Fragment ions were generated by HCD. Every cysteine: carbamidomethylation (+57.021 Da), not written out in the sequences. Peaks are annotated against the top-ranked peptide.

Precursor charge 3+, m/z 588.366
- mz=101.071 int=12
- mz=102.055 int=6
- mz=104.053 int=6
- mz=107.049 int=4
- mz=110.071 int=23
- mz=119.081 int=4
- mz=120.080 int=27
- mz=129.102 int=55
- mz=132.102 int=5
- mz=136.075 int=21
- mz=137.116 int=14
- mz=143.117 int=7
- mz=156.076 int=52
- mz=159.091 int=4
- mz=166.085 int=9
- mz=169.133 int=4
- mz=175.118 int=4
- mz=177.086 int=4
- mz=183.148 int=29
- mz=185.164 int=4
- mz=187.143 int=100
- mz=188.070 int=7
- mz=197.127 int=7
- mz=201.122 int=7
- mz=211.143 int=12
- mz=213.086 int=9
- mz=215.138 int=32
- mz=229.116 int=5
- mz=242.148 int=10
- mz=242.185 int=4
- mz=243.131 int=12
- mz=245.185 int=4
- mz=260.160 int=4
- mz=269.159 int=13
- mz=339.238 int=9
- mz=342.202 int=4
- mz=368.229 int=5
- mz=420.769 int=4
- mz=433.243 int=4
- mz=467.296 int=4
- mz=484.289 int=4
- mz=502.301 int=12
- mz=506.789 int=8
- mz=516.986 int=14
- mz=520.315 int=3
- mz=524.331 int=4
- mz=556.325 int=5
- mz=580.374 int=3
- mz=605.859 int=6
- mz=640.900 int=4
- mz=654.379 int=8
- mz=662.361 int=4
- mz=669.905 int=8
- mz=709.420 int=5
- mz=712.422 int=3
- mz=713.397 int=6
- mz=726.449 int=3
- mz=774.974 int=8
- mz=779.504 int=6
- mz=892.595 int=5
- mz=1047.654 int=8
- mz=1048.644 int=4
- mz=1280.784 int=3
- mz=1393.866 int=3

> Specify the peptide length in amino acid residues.
It contains 15 residues.

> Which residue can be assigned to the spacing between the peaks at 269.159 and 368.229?
The residue matching the gap of 99.070 is valine (V), residue mass 99.068.

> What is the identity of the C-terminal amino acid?
H, histidine.

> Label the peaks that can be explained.
ion	m/z
E immonium	102.055
H immonium	110.071
Y immonium	136.075
y(1)+	156.076
internal-IP-CO	183.148
a(2)+	187.143
b(2)-H2O+	197.127
internal-IP	211.143
b(2)+	215.138
internal-IK	242.185
internal-EI	243.131
y(2)+	269.159
internal-PIK	339.238
internal-EIV	342.202
y(3)+	368.229
y(4)+	467.296
internal-PIKY	502.301
y(13)+++	516.986
y(9)++	524.331
y(5)+	580.374
y(10)++	605.859
y(11)++	669.905
y(6)+	709.420
y(12)++	726.449
y(13)++	774.974
y(9)+	1047.654

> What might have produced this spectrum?
TIPIKYPLKEIVVIH - 0.99